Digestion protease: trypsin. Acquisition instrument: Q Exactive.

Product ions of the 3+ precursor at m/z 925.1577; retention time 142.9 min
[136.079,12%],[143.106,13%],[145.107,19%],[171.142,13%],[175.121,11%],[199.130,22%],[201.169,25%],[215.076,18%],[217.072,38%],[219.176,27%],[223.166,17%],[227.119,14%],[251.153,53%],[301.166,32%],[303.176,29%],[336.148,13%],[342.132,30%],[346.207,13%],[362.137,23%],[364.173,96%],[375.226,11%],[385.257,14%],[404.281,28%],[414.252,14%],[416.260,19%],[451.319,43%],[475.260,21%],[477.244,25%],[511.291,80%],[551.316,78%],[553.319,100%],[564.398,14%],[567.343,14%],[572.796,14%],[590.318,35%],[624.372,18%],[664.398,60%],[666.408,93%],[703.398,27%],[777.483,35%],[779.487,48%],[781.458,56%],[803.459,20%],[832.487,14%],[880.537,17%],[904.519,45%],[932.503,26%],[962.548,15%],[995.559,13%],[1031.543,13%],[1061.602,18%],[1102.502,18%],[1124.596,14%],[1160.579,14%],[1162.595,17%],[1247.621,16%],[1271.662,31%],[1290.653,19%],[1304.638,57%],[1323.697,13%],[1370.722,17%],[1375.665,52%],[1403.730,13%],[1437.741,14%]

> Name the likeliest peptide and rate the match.
[+304.2054]-VANDVETEQIVFEDVPEGLPIR - 0.99

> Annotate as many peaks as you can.
781.458 (y7), 1271.662 (y11), 404.281 (b1), 932.503 (b6), 803.459 (b5), 1290.653 (b9), 880.537 (y8), 1370.722 (y12), 1162.595 (b8), 1124.596 (y10), 385.257 (y3), 995.559 (y9), 1403.730 (b10), 175.121 (y1)

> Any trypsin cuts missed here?
Count: 0.

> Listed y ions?
y1, y3, y7, y8, y9, y10, y11 and y12.

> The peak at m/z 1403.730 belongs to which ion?
m/z 1403.730: b10, the first 10 residues (VANDVETEQI), charge 1+.

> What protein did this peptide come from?
Putative SAC domain-containing protein (Lalb_Chr07g0181421, A0A6A4Q8R1, Lupinus albus), residues 275 to 296 (shared; other genes: 1).